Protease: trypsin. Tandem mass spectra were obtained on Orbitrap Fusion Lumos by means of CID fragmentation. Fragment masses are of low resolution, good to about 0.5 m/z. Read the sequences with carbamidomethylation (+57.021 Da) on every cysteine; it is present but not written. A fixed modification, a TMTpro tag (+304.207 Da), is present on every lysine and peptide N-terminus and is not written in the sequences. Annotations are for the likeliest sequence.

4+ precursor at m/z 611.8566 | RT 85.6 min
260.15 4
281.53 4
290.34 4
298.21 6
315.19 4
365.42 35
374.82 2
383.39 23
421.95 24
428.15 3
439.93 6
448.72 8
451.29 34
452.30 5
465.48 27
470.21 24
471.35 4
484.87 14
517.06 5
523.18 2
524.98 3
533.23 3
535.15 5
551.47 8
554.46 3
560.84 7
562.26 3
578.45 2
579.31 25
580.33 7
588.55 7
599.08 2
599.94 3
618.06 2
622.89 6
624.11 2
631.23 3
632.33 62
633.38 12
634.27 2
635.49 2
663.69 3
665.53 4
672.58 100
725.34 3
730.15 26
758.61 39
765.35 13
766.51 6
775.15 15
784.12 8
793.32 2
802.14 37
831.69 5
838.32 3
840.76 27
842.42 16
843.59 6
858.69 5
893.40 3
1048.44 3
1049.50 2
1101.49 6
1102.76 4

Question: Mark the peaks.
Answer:
451.29 y1 +K
579.31 y2 +Q
765.35 y3 +W
383.39 y3 2+
672.58 y9 2+
730.15 y10 2+ +D
758.61 y11 2+ +G
802.14 y12 2+ +S
533.23 b2 +LD
632.33 b3 +V
365.42 b4 2+ +P
842.42 b5 +I
421.95 b5 2+
465.48 b6 2+ +S
1101.49 b8 +GD
599.94 b9 2+ +P
635.49 b10 2+ +A
840.76 b14 2+
562.26 y2-NH3
725.34 b12-H2O 2+
775.15 b13-H2O 2+
452.30 y1 isotope
580.33 y2 isotope
633.38 b3 isotope
766.51 y3 isotope
843.59 b5 isotope

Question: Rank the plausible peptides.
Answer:
- LDVPISGDPAPTVIWQK, firm

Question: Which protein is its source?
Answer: Myosin-binding protein C, cardiac-type (MYBPC3, Q14896), residues 669 to 685.

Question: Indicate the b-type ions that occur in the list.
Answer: b2, b3, b4, b5, b6, b8, b9, b10 and b14.